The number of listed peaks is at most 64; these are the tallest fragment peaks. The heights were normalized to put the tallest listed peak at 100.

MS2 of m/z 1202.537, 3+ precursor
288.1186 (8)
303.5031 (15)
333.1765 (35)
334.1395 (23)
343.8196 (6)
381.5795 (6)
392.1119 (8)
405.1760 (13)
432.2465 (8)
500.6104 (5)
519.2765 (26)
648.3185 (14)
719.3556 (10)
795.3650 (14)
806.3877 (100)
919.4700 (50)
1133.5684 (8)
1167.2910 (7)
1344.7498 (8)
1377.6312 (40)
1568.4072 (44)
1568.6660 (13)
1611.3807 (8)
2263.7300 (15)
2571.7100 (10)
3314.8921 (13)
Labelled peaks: 333.18 -> y3, 432.25 -> y4, 519.28 -> y5, 648.32 -> y6, 719.36 -> y7, 806.39 -> y8, 919.47 -> y9, 1133.57 -> y11, 1377.63 -> y13, 334.14 -> b3, 405.18 -> b4, 795.37 -> b7, 288.12 -> internal TGE
Best hit: DAFAYNLGIFNTGEDEGGEDIDEDVISAESVGEK [high, 90%]
PTMs: none
Formula: C154H229N37O63
Calculated mass: 3604.5853 Da
Share of listed intensity explained: 69%
Bond coverage: 12 of 33
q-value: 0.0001
Protein match: PRKCA-binding protein (A0A3Q0KM64)
Observed mass: 3604.589 Da
Order taken from the database: D1-F3, Y5-L7, G8-I21, D22-E23, D24-V25, G32-K34

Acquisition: The sample was sourced from Schistosoma mansoni. The protease used was trypsin.